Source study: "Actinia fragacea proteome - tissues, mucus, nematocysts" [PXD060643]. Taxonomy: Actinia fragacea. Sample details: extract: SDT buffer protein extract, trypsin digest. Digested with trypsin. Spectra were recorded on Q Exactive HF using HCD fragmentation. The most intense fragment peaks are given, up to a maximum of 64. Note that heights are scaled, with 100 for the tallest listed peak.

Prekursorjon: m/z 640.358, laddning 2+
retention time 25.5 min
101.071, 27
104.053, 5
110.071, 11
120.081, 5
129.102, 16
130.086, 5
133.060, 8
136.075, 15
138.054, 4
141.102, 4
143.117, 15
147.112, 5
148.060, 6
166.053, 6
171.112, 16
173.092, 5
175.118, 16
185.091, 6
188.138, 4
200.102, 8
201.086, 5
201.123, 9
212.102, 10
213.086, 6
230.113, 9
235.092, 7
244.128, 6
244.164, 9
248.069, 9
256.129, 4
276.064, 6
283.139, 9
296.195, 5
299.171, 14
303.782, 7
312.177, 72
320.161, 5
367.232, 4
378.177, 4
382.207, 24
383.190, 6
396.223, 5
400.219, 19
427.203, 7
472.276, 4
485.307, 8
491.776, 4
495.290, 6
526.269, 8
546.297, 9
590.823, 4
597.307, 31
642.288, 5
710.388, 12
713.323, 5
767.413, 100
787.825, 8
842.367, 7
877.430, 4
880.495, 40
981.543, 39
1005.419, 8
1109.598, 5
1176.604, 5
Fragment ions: {"175.118": "y1", "312.177": "y2", "427.203": "y3", "526.269": "y4", "597.307": "y5", "710.388": "y6", "767.413": "y7", "880.495": "y8", "981.543": "y9", "1109.598": "y10", "590.823": "y11^2", "171.112": "b2", "299.171": "b3", "400.219": "b4", "546.297": "y10-H2O^2", "382.207": "b4-H2O", "383.190": "b4-NH3", "495.290": "b5-H2O", "143.117": "a2", "200.102": "int AQ", "212.102": "int QT-H2O", "230.113": "int QT", "101.071": "Q immonium", "110.071": "H immonium"}
Leading candidate: VAQTIGIAVDHR
ID confidence: very high
Molecular formula: C55H94N18O17
Calculated monoisotopic mass: 1278.7044 Da
Bonds covered: 11 of 11
Stretches of unproven order: none